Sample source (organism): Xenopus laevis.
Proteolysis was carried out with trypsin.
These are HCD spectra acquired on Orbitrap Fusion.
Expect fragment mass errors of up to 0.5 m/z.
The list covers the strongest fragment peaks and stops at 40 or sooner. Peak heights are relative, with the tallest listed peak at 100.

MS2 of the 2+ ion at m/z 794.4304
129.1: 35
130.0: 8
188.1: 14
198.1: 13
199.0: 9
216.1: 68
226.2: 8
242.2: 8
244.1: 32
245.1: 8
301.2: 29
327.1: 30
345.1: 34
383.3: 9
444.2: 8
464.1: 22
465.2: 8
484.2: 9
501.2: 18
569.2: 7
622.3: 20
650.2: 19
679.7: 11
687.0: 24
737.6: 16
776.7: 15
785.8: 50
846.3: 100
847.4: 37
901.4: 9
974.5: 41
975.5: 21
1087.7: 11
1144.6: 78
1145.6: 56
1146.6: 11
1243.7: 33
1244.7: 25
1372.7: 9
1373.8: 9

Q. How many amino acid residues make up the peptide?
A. A total of 14 residues.

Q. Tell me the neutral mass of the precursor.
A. Computed: 1586.846 Da. Method: (m/z − 1.00728) × 2.

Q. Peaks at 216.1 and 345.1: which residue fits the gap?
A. The two peaks differ by 129.0; this matches glutamate (E), residue mass 129.0.

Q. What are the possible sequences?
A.
* NTEVGLKPVWYGPK - confident, 99%

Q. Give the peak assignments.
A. 129.1 [y1-H2O], 188.1 [a2], 198.1 [b2-H2O], 216.1 [b2], 226.2 [y2-H2O], 244.1 [y2], 301.2 [y3], 327.1 [b3-H2O], 345.1 [b3], 444.2 [b4], 464.1 [y4], 465.2 [y4 isotope], 484.2 [b5-NH3], 501.2 [b5], 622.3 [y11^2+], 650.2 [y5], 687.0 [y12^2+], 737.6 [y13^2+], 785.8 [p-H2O^2+], 846.3 [y7], 847.4 [y7 isotope], 974.5 [y8], 975.5 [y8 isotope], 1087.7 [y9], 1144.6 [y10], 1145.6 [y10 isotope], 1243.7 [y11], 1244.7 [y11 isotope], 1372.7 [y12], 1373.8 [y12 isotope]